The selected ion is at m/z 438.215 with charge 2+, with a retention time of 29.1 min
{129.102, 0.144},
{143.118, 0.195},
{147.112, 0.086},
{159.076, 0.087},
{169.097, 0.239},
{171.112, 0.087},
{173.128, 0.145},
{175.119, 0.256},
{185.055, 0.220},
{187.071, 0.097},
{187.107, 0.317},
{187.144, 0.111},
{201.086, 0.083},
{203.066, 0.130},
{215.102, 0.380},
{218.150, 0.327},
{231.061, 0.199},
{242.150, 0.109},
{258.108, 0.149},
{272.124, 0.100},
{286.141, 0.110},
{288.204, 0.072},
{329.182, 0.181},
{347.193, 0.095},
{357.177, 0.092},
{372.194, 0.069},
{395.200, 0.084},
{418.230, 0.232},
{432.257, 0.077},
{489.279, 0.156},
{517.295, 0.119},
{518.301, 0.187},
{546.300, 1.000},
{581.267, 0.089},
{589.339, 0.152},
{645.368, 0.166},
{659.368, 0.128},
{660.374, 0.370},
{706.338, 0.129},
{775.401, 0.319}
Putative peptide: DDVGGSGLR
Posterior probability: 99%
Molecular formula: C34H58N12O15
Calculated mass: 874.4145 Da
Explained intensity: 30%
Protein: Probable acyl-CoA dehydrogenase FadE9 (fadE9, I6Y4R2)
Position in protein: 56-64
Taxon: Mycobacterium tuberculosis
Precursor neutral mass: 874.415 Da
Peak identities: y1+ (175.119), a2+ (203.066), b2+ (231.061), int(DVG) (272.124), y2+ (288.204), y4+ (432.257), y5+ (489.279), y6+ (546.300), y7+ (645.368)
Probably co-isolated: VDAAVAEAK (2+), giving y1+ (147.112), b2+ (215.102), y2+ (218.150), b3+ (286.141), y3+ (347.193), b4+ (357.177), y4+ (418.230), y5+ (517.295), y7+ (659.368)

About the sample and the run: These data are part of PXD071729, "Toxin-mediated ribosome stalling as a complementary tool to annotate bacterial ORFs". In terms of species, the sample is from Mycobacterium tuberculosis H37Rv. Proteins were subjected to digestion with trypsin. The instrument in this experiment was Orbitrap Eclipse.